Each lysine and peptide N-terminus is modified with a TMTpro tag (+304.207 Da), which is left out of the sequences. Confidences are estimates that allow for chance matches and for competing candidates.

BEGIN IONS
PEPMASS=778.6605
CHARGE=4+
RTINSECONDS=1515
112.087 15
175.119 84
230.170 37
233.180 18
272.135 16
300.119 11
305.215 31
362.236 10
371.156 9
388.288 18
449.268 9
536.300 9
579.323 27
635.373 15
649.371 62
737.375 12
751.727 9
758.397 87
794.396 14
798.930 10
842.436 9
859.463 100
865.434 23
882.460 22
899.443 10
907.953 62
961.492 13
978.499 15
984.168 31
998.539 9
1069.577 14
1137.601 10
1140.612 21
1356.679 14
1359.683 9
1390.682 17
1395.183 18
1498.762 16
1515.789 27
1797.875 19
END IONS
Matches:
* GSSGGSGAKPSDAASEAARPATSTLNR | 0.90
Monoisotopic mass: 3110.6202 Da | Intensity explained: 77% | Species: Homo sapiens
What each peak is: 112.087 -> imm. R-NH3 | 175.119 -> y1 | 272.135 -> y2-NH3 | 300.119 -> int(PSD) | 305.215 -> tag ion | 362.236 -> b1 | 371.156 -> int(PSDA) | 449.268 -> b2 | 536.300 -> b3 | 579.323 -> y11++ | 649.371 -> b9++ | 737.375 -> b6 | 751.727 -> b19+++ | 758.397 -> y15++ | 794.396 -> b7 | 798.930 -> b12++ | 842.436 -> y8-NH3 | 859.463 -> y8 | 865.434 -> b8 | 899.443 -> y18-NH3++ | 907.953 -> y18++ | 998.539 -> y9-NH3 | 1069.577 -> y10-NH3 | 1140.612 -> y11-NH3 | 1356.679 -> y13-NH3 | 1498.762 -> y15-NH3 | 1515.789 -> y15 | 1797.875 -> y18-NH3

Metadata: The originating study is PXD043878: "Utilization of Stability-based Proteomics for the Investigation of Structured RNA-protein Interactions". Organism: Homo sapiens. Sample conditions: strain: LNCaP; material: nuclear lysate. Protein digestion was performed with trypsin. Run on Orbitrap Exploris 480, fragmented with HCD.